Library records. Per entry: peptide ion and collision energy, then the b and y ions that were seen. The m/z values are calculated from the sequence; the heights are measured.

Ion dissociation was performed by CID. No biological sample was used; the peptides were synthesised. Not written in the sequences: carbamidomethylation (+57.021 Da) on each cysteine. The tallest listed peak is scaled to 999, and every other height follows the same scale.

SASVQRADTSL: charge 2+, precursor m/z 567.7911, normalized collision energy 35
219.134	547	y2
246.108	110	b3
315.172	14	b6²⁺
320.182	287	y3
345.177	110	b4
395.706	41	y7²⁺
408.204	27	b8²⁺
435.209	219	y4
445.241	68	y8²⁺
458.728	233	b9²⁺
473.235	110	b5
488.757	903	y9²⁺
502.244	999	b10²⁺
506.246	219	y5
524.275	55	y10²⁺
629.337	370	b6
662.347	397	y6
700.374	410	b7
790.405	931	y7
815.401	807	b8
889.474	178	y8
916.448	985	b9
976.506	356	y9
1003.480	150	b10

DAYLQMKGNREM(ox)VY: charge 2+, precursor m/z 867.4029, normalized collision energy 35
350.135	500	b3
463.219	285	b4
591.277	143	b5
653.814	143	b11²⁺
692.839	357	y11²⁺
713.329	143	y5
722.318	357	b6
727.332	285	b12²⁺
774.371	285	y12²⁺
776.866	999	b13²⁺
809.889	856	y13²⁺
827.372	928	y6
850.413	357	b7
884.393	928	y7
907.434	71	b8
1012.488	500	y8
1021.477	71	b9
1143.529	571	y9
1177.578	214	b10
1271.587	285	y10
1306.621	143	b11

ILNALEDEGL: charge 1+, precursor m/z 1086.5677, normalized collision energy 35
341.218	10	b3
412.255	60	b4
433.193	10	y4
525.340	150	b5
562.235	50	y5
654.382	260	b6
675.320	110	y6
746.357	100	y7
769.409	420	b7
860.400	200	y8
898.452	999	b8
955.473	639	b9
973.484	50	y9

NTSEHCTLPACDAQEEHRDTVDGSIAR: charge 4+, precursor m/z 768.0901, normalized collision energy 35
409.722	20	y8²⁺
415.659	20	b7²⁺
432.173	10	b4
446.272	30	y4
452.560	20	y12³⁺
472.201	40	b8²⁺
503.294	300	y5
520.727	20	b9²⁺
538.261	20	y14³⁺
545.286	80	y10²⁺
556.245	30	b10²⁺
561.940	100	y15³⁺
569.231	40	b5
600.282	50	y16³⁺
613.815	190	y11²⁺
618.321	150	y6
636.261	30	b11²⁺
653.626	190	y17³⁺
660.932	60	b17³⁺
677.305	30	y18³⁺
678.337	120	y12²⁺
693.774	20	b12²⁺
709.656	639	y19³⁺
712.966	40	b18³⁺
717.389	60	y7
729.262	80	b6
742.858	270	y13²⁺
747.350	130	y20³⁺
751.308	180	b19³⁺
781.033	20	y21³⁺
784.990	70	b20³⁺
806.887	230	y14²⁺
818.437	150	y8
830.310	100	b7
834.376	190	y22³⁺
842.406	290	y15²⁺
856.356	260	b22³⁺
857.843	50	b15²⁺
875.363	20	b23³⁺
880.063	260	y23³⁺
899.919	220	y16²⁺
904.373	70	b24³⁺
922.365	10	b16²⁺
923.077	50	y24³⁺
933.464	40	y9
942.068	30	b25³⁺
943.394	509	b8
952.087	290	y25³⁺
965.747	30	b26³⁺
979.935	360	y17²⁺
985.770	20	y26³⁺
990.894	20	b17²⁺
1015.453	240	y18²⁺
1063.980	999	y19²⁺
1068.945	20	b18²⁺
1111.484	60	b10
1120.522	30	y20²⁺
1171.046	40	y21²⁺
1176.982	10	b20²⁺
1226.624	10	y11
1251.061	20	y22²⁺
1386.541	20	b12
1457.578	10	b13